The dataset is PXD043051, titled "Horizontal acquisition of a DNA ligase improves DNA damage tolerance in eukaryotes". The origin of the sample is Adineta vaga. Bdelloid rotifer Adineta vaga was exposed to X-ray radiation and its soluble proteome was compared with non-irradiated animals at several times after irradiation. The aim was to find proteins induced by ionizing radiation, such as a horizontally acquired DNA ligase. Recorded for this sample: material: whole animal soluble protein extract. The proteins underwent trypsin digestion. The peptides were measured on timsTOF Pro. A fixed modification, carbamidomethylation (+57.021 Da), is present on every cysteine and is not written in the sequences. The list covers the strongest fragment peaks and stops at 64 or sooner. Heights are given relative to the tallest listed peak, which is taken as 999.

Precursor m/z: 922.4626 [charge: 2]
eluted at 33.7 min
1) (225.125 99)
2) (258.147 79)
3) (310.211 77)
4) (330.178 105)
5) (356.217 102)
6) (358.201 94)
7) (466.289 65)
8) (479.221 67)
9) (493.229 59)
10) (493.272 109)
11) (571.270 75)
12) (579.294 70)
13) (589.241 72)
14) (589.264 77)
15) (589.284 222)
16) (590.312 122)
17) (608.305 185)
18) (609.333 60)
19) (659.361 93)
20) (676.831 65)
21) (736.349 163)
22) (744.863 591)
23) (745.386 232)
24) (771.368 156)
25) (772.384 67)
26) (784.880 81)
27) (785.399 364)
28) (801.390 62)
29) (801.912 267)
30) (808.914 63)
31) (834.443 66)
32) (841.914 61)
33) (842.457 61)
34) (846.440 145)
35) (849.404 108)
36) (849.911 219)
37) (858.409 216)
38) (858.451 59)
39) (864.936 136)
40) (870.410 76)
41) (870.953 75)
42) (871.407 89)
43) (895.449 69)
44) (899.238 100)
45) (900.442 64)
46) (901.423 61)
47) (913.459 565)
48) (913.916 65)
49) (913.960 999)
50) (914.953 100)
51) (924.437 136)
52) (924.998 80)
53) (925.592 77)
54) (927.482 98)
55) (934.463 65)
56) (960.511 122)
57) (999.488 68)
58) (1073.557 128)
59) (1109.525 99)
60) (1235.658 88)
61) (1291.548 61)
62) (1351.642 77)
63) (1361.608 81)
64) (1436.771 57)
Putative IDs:
1. E(me)LVHDYNLTRPSEEK	fair
Measured neutral mass: 1842.911 Da
Peaks accounted for:
1) (225.125 99) = unknown
2) (258.147 79) = y2-H2O
3) (310.211 77) = unknown
4) (330.178 105) = unknown
5) (356.217 102) = b3
6) (358.201 94) = unknown
7) (466.289 65) = unknown
8) (479.221 67) = unknown
9) (493.229 59) = unknown
10) (493.272 109) = b4
11) (571.270 75) = y5-H2O
12) (579.294 70) = unknown
13) (589.241 72) = unknown
14) (589.264 77) = unknown
15) (589.284 222) = y5
16) (590.312 122) = unknown
17) (608.305 185) = b5
18) (609.333 60) = unknown
19) (659.361 93) = unknown
20) (676.831 65) = unknown
21) (736.349 163) = y12-NH3++
22) (744.863 591) = y12++
23) (745.386 232) = y6
24) (771.368 156) = b6
25) (772.384 67) = unknown
26) (784.880 81) = b13++
27) (785.399 364) = y13-H2O++
28) (801.390 62) = unknown
29) (801.912 267) = unknown
30) (808.914 63) = unknown
31) (834.443 66) = unknown
32) (841.914 61) = y14-H2O++
33) (842.457 61) = unknown
34) (846.440 145) = y7
35) (849.404 108) = b14++
36) (849.911 219) = b14++ isotope
37) (858.409 216) = unknown
38) (858.451 59) = unknown
39) (864.936 136) = unknown
40) (870.410 76) = unknown
41) (870.953 75) = unknown
42) (871.407 89) = unknown
43) (895.449 69) = unknown
44) (899.238 100) = unknown
45) (900.442 64) = unknown
46) (901.423 61) = unknown
47) (913.459 565) = prec-H2O++
48) (913.916 65) = unknown
49) (913.960 999) = prec-NH3++
50) (914.953 100) = unknown
51) (924.437 136) = unknown
52) (924.998 80) = unknown
53) (925.592 77) = unknown
54) (927.482 98) = unknown
55) (934.463 65) = unknown
56) (960.511 122) = unknown
57) (999.488 68) = unknown
58) (1073.557 128) = y9
59) (1109.525 99) = unknown
60) (1235.658 88) = unknown
61) (1291.548 61) = unknown
62) (1351.642 77) = y11
63) (1361.608 81) = unknown
64) (1436.771 57) = unknown